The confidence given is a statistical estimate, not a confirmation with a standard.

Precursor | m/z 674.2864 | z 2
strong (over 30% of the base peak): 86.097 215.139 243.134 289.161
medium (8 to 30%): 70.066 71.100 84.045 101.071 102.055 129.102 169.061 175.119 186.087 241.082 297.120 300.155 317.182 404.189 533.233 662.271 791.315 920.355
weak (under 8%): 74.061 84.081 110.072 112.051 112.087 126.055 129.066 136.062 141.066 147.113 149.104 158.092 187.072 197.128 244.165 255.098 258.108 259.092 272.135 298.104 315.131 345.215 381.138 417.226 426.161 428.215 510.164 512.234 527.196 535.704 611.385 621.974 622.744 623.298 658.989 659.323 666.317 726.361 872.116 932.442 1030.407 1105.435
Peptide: LEGQEEEEDNR
Confidence: 0.99
Also possible: none found
Mods: none
Formula: C52H82N16O26
Precursor mass error: -0.3 ppm
Backbone bonds with an ion: 9 of 10
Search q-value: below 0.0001
Source protein: Chromogranin-A (CHGA, P10645)
Taxon: Homo sapiens
Stretches of unproven order: L1-E2
Fragment matches:
* 86.097 = Imm-L/I
* 215.139 = a2
* 243.134 = b2
* 289.161 = y2
* 102.055 = Imm-E
* 533.233 = y4
* 186.087 = GQ internal
* 662.271 = y5
* 404.189 = y3
* 297.120 = EGQ-H2O internal
* 241.082 = EE-H2O internal
* 169.061 = EG-H2O internal
* 175.119 = y1
* 791.315 = y6
* 84.045 = Imm-E-H2O
* 101.071 = Imm-Q
* 920.355 = y7
* 300.155 = b3
* 258.108 = QE internal
* 315.131 = EGQ internal
* 1030.407 = y8-H2O
* 112.087 = Imm-R-NH3
* 428.215 = b4
* 1105.435 = y9
* 272.135 = y2-NH3
* 259.092 = EE internal
* 187.072 = EG internal
* 158.092 = y1-NH3

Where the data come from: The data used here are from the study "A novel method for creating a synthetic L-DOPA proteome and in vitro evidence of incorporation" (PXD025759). Taxon: Homo sapiens. For digestion, trypsin was used. MS/MS acquired on Q Exactive.